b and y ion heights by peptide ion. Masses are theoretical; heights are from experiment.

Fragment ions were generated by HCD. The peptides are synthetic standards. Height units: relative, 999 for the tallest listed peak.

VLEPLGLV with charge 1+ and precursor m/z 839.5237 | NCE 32
<pre>
498.329 / 999 (y5)
213.160 / 200 (b2)
609.361 / 190 (b6)
722.445 / 140 (b7)
342.202 / 120 (b3)
439.255 / 70 (b4)
627.371 / 70 (y6)
288.192 / 60 (y3)
231.170 / 50 (y2)
552.339 / 50 (b5)
401.276 / 40 (y4)
</pre>

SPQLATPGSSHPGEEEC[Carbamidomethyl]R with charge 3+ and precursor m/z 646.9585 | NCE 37
<pre>
876.352 / 999 (y7)
671.278 / 599 (y12++)
335.150 / 140 (y2)
779.299 / 140 (y6)
1341.549 / 140 (y12)
313.151 / 120 (b3)
438.679 / 120 (y7++)
721.802 / 110 (y13++)
185.092 / 100 (b2)
593.235 / 70 (y4)
1013.411 / 70 (y8)
175.119 / 60 (y1)
426.235 / 60 (b4)
622.752 / 60 (y11++)
1244.496 / 60 (y11)
464.192 / 40 (y3)
507.209 / 40 (y8++)
594.241 / 40 (y10++)
757.320 / 40 (y14++)
1100.443 / 40 (y9)
497.272 / 30 (b5)
813.862 / 30 (y15++)
550.725 / 20 (y9++)
1187.475 / 20 (y10)
598.320 / 10 (b6)
1442.596 / 10 (y13)
1513.634 / 10 (y14)
</pre>

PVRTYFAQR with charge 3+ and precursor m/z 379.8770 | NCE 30
<pre>
520.785 / 999 (y8++)
521.283 / 769 (y4)
374.215 / 440 (y3)
471.251 / 220 (y7++)
175.119 / 180 (y1)
617.341 / 150 (b5)
303.178 / 130 (y2)
785.394 / 80 (y6)
454.277 / 70 (b4)
309.174 / 40 (b5++)
684.346 / 40 (y5)
764.409 / 40 (b6)
177.118 / 30 (b3++)
227.642 / 30 (b4++)
353.230 / 30 (b3)
261.145 / 20 (y4++)
</pre>